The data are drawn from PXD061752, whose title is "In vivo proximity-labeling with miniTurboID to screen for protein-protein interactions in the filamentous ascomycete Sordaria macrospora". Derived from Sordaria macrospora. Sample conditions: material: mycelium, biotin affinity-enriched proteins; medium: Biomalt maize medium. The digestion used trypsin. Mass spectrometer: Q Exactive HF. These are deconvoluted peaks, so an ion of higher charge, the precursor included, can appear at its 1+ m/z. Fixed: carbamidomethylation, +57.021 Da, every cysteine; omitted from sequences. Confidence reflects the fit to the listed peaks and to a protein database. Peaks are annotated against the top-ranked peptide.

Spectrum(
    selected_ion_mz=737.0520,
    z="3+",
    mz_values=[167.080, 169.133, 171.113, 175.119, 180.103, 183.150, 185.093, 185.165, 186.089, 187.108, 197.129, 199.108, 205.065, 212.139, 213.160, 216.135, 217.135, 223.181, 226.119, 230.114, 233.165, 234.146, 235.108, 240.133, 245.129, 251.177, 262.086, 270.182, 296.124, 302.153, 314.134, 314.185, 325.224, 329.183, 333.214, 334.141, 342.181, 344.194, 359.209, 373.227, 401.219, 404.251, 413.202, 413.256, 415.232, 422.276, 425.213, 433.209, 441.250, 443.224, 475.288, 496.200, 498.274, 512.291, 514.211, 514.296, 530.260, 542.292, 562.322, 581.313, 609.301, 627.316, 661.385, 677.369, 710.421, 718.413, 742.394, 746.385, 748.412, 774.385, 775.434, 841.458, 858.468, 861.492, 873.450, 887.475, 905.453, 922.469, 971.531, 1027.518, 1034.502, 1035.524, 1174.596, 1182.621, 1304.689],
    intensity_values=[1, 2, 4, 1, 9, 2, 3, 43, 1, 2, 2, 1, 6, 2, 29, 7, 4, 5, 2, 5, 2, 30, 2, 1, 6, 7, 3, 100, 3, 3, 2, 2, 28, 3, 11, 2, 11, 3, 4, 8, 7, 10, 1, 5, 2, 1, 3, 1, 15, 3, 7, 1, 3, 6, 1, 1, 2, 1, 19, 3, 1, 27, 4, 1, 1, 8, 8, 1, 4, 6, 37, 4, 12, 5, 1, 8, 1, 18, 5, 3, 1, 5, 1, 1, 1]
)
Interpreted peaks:
  171.113 LG internal
  185.165 a(2)+
  187.108 VS internal
  205.065 M[Oxidation]G internal
  213.160 b(2)+
  216.135 y(2)-H2O+
  217.135 PF-CO internal
  230.114 SAA internal
  234.146 y(2)+
  245.129 PF internal
  262.086 M[Oxidation]GG internal
  270.182 b(3)+
  302.153 LGM internal
  329.183 VSAA internal
  333.214 y(3)+
  334.141 ADF internal
  342.181 PPF internal
  373.227 a(4)+
  401.219 b(4)+
  404.251 y(4)+
  415.232 PFVA internal
  433.209 FVAD internal
  441.250 PPFV internal
  475.288 y(5)+
  498.274 b(5)+
  512.291 PPFVA internal
  530.260 PFVAD internal
  562.322 y(6)+
  627.316 PPFVAD internal
  661.385 y(7)+
  718.413 y(8)+
  742.394 b(7)+
  775.434 y(9)+
  841.458 b(8)+
  858.468 y(10)-CH4SO+
  905.453 y(10)-NH3+
  922.469 y(10)+
  1027.518 b(10)+
  1174.596 b(11)+
  1182.621 y(12)+
  1304.689 y(14)-CH4SO+
Proposed peptide: VLGMPPFVADFLM[Oxidation]GGVSAAVSK - 0.99
Modified residues: oxidation on M13
Elemental formula: C101H161N23O28S2
Precursor error: +0.9 ppm
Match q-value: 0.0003
Protein: ADP/ATP translocase (SMACR_08176, A0A8S8ZKH8)
Position in protein: 7-28
Observed mass: 2208.134 Da
Residues the ladder does not order: V1-L2, P6-F7, A9-D10, S21-K22